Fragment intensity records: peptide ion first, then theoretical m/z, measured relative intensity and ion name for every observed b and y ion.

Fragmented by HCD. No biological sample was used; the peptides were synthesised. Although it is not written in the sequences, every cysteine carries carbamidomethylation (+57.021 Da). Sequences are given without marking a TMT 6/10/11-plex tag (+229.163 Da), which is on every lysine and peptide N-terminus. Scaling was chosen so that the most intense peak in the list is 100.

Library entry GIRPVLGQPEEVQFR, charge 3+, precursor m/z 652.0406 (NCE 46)
175.119	98	y1
278.692	11	b3^2+
287.192	36	b1
322.187	19	y2
327.218	6	b4^2+
376.753	10	b5^2+
400.276	49	b2
433.295	14	b6^2+
450.246	17	y3
461.805	19	b7^2+
525.835	100	b8^2+
549.314	46	y4
556.377	10	b3
574.361	11	b9^2+
638.882	62	b10^2+
653.430	3	b4
678.357	41	y5
703.404	32	b11^2+
752.498	3	b5
807.400	30	y6
904.452	63	y7
922.604	16	b7
1032.511	3	y8
1050.662	19	b8
1089.532	25	y9
1202.616	13	y10
1276.757	3	b10
1301.685	5	y11
1398.738	17	y12
1405.800	3	b11

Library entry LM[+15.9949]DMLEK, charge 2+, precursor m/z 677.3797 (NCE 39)
343.254	76	b1
376.276	100	y1
490.290	3	b2
505.318	53	y2
605.317	16	b3
618.402	28	y3
736.357	4	b4
749.443	63	y4
864.470	24	y5
978.484	7	b6

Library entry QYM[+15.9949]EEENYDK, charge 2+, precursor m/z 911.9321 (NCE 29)
358.229	34	b1
376.276	100	y1
491.303	4	y2
521.292	13	b2
668.328	6	b3
768.409	17	y4
797.370	6	b4
897.452	6	y5
926.413	6	b5
1026.494	9	y6
1055.455	6	b6
1155.537	6	y7
1302.572	4	y8
1447.589	49	b9
1465.635	28	y9

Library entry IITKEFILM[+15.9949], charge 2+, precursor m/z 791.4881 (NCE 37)
166.053	10	y1
279.137	9	y2
343.254	34	b1
456.338	15	b2
457.826	9	b4^2+
522.347	53	b5^2+
557.386	6	b3
595.881	100	b6^2+
652.423	81	b7^2+
708.965	35	b8^2+
914.644	1	b4
1043.687	4	b5
1126.638	1	y7
1190.755	4	b6
1239.722	2	y8
1303.839	2	b7